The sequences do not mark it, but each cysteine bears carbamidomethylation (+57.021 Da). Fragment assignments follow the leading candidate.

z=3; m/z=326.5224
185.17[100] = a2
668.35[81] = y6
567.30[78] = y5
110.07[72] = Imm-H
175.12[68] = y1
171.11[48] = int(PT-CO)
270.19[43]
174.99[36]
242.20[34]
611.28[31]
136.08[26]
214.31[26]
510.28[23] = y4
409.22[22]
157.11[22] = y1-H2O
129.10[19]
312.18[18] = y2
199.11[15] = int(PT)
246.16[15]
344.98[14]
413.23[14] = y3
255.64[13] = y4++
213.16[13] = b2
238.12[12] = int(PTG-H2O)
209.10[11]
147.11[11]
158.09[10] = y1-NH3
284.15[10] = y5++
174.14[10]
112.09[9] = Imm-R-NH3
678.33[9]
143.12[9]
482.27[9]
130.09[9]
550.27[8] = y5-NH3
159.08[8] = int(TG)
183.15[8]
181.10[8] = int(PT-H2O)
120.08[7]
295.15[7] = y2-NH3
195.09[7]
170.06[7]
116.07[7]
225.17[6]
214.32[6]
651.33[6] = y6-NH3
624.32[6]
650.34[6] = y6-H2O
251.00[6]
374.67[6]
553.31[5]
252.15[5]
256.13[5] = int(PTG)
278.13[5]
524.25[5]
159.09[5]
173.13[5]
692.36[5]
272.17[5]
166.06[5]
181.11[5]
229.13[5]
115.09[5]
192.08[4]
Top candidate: LVPTGPTHR (99%)
Modifications: none | Formula: C43H72N14O12 | Precursor error: -0.0 ppm | Backbone bonds with an ion: 7 of 8 | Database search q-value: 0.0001 | Residues whose order the peaks leave open: L1-V2

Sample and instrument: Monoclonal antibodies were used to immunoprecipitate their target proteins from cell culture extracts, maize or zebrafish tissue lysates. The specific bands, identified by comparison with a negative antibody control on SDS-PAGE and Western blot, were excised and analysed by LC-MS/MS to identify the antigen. Conditions of this sample: material: SDS-PAGE gel band of immunoprecipitate; treatment: immunoprecipitation with monoclonal antibody; extract: antibody pull-down, in-gel digest. Digestion enzyme: trypsin. Which fragmentation method? HCD.